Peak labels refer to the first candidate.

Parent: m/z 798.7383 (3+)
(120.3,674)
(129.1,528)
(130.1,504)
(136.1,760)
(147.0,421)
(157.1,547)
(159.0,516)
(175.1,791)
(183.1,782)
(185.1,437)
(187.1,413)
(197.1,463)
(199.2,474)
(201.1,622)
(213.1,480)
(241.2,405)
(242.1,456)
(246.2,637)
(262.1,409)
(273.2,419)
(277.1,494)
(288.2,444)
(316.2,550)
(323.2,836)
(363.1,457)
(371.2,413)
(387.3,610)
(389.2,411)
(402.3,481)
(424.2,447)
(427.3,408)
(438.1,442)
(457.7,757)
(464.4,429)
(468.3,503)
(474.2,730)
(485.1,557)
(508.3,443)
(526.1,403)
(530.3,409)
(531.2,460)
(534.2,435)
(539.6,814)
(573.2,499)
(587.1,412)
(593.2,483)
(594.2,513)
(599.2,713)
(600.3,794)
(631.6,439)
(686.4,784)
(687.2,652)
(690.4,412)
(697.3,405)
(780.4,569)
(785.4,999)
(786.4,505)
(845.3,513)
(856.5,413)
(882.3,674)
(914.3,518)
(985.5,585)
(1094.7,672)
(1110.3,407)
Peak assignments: none made
Top hit: unidentified
Observed mass: 2393.193 Da

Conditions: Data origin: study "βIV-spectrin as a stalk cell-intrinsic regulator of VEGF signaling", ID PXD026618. This sample is of Mus musculus origin. Sample details: material: endothelial cells. Instrument of acquisition: Orbitrap Fusion Lumos. Low-resolution MS/MS; allow 0.5 m/z on fragment masses.